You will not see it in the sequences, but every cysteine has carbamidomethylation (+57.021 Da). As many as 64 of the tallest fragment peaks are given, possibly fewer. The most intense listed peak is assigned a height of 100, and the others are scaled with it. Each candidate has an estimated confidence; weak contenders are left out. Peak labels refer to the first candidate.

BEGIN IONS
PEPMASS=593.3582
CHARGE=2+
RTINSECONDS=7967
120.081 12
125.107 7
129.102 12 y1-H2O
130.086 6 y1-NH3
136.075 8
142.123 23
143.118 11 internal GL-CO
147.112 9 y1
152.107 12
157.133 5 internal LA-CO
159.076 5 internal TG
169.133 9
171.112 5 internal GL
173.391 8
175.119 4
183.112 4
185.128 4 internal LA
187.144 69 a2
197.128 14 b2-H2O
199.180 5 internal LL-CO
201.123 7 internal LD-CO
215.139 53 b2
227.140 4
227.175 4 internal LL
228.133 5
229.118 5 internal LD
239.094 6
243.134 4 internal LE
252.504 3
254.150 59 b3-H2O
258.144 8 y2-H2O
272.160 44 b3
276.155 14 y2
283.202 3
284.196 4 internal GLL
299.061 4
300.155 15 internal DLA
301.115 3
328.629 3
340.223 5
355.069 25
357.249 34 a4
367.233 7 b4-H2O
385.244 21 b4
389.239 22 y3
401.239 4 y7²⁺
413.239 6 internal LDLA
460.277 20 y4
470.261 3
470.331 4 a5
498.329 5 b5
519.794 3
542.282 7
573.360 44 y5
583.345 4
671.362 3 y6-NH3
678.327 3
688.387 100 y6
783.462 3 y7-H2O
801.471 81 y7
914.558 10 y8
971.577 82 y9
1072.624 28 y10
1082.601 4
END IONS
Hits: {"LTGLLDLALEK": "99%"}
Calculated monoisotopic mass: 1184.7016 Da
Share of listed intensity explained: 83%
Bonds covered: 10 of 10
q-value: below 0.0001
Observed mass: 1184.702 Da
Stretches of unproven order: none

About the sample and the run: Label-free metaproteomics of stool microbes from healthy volunteers and ulcerative colitis patients, run in parallel with 16S rRNA sequencing, to find proteins differing between the groups. A subset of samples was also enriched with a biotinylated fluorophosphonate probe to profile active serine hydrolases. The protease here was trypsin. Setup: Orbitrap Fusion, HCD.